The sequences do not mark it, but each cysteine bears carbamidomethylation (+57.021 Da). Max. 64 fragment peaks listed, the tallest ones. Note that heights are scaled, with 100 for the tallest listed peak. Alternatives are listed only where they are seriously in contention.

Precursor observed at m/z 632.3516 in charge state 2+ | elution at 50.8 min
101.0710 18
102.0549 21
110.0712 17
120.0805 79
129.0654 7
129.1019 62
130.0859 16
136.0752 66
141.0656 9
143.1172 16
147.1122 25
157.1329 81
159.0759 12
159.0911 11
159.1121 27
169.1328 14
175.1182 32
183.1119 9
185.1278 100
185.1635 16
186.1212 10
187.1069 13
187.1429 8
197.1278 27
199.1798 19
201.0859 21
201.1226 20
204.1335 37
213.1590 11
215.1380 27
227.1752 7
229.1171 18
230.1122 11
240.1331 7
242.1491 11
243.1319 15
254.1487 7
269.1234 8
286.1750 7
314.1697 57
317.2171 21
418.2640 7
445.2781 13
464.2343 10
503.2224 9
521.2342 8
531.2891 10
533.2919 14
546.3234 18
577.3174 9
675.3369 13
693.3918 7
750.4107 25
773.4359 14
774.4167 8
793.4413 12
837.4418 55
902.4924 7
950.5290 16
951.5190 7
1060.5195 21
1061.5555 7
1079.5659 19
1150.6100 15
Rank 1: unidentified

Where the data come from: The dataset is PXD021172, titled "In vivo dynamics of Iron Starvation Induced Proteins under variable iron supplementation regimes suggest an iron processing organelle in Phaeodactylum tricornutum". Sample species: Phaeodactylum tricornutum. The sample: material: cells. Digestion of the proteins employed trypsin. Note that the instrument was Q Exactive Plus.